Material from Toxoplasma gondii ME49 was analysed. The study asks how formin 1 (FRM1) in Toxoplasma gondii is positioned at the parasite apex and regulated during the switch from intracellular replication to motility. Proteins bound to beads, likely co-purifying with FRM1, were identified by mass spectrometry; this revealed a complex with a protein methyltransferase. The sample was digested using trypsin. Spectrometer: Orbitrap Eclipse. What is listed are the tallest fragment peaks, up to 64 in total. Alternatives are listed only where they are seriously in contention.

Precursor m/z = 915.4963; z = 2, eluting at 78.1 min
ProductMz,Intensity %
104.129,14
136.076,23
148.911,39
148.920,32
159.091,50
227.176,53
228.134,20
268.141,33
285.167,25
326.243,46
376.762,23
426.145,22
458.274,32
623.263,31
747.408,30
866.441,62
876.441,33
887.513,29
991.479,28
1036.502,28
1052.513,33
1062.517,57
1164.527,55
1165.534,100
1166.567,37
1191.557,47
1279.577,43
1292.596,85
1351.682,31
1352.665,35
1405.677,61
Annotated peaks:
458.274: y4
747.408: y7
876.441: y8
991.479: y9
1062.517: y10
1191.557: y11
1292.596: y12
1405.677: y13
227.176: b2
326.243: b3
Peptide call: LLVVLTEADETSTPVSR
Probability correct: 0.99
Could also be: none close
PTMs: none
Chemical formula: C79H136N20O29
Monoisotopic mass: 1828.9782 Da
Cleavages seen: 10 of 16
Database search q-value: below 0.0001
Species: Toxoplasma gondii
Neutral mass: 1828.978 Da
Residues the ladder does not order: T11-T13, P14-R17